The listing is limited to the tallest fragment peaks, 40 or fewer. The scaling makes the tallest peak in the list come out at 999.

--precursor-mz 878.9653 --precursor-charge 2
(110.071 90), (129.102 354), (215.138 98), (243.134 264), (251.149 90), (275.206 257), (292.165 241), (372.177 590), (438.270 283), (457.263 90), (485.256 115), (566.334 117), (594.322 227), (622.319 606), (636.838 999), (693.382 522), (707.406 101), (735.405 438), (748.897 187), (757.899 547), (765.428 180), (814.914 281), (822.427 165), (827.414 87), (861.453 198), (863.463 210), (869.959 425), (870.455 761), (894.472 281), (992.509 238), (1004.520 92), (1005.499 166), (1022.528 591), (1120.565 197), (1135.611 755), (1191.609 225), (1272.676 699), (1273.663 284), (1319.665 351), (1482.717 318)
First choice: LEEIHLQEQAQYKK
Chance of being right: 99%
Modified residues: none
Monoisotopic mass: 1755.9155 Da
Precursor error: +0.3 ppm
Bonds covered: 12 of 13
Precursor neutral mass: 1755.916 Da
Peak identities: 636.838 [y10++]; 870.455 [p-NH3++]; 1135.611 [y9]; 1272.676 [y10]; 622.319 [b5]; 1022.528 [y8]; 372.177 [b3]; 757.899 [y12++]; 693.382 [y11++]; 735.405 [b6]; 869.959 [p-H2O++]; 129.102 [y1-H2O]; 1319.665 [b11]; 1482.717 [b12]; 438.270 [y3]; 894.472 [y7]; 243.134 [b2]; 275.206 [y2]; 292.165 [internal YK]; 992.509 [b8]; 594.322 [a5]; 1191.609 [b10]; 863.463 [b7]; 1120.565 [b9]; 748.897 [y12-H2O++]; 765.428 [y6]; 1005.499 [y8-NH3]; 822.427 [y13++]; 566.334 [y4]; 485.256 [b4]; 707.406 [a6]; 215.138 [a2]; 1004.520 [y8-H2O]; 110.071 [immonium H]; 457.263 [a4]; 251.149 [internal IH]

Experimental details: Sample conditions: run type: standard. Fragment ions were generated by HCD. No biological sample was used; the peptides were synthesised.